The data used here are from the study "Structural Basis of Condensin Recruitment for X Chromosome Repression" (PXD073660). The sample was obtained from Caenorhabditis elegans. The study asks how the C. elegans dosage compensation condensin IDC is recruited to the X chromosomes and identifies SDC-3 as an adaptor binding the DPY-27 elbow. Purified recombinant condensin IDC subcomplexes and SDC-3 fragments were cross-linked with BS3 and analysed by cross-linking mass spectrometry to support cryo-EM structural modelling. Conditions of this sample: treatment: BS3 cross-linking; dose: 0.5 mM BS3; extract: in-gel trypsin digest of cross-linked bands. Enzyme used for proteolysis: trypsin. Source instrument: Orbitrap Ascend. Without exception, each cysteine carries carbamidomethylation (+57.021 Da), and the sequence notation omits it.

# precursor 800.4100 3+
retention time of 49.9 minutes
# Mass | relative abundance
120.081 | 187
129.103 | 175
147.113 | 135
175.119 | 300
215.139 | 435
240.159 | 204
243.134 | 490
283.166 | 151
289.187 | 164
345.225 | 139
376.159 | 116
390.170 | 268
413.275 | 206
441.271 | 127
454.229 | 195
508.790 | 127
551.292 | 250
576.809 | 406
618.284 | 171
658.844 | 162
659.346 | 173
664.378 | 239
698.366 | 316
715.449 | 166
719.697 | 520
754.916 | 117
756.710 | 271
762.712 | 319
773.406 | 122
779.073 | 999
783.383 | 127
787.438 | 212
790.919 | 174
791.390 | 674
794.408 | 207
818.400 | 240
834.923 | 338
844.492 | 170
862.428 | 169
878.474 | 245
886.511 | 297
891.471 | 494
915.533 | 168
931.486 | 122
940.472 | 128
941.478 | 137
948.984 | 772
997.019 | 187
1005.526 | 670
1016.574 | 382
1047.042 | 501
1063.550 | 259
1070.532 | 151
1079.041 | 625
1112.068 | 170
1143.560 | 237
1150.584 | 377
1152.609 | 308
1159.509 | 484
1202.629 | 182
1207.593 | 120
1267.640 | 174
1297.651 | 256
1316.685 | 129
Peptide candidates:
1) IEM(+15.99)LDLCLKDHEVNIRDAAK | 99%
Chemical formula: C101H171N29O34S2; Precursor mass error: +4.0 ppm; From protein: Condensin complex subunit capg-1 (capg-1, G5EFJ4); Protein positions: 341-360; Protein's organism: Caenorhabditis elegans; Measured neutral mass: 2398.208 Da; Order taken from the database: H11-E12, N14-D17
What each peak is:
ion	m/z
y1	147.113
y3	289.187
y7	787.438
y8	886.511
y10	1152.609
y10^2	576.809
y11	1267.640
y12^2	698.366
y13^2	754.916
y14^2	834.923
y15^2	891.471
y16^2	948.984
y17^2	1005.526
y18^2	1079.041
y18^3	719.697
y19^2	1143.560
y19^3	762.712
b2	243.134
b3	390.170
b5	618.284
y1-H2O	129.103
y16-NH3^2	940.472
y17-NH3^2	997.019
y18-CH4SO^2	1047.042
y18-NH3^2	1070.532
a2	215.139
precursor-CH4SO^3	779.073
precursor-H2O^3	794.408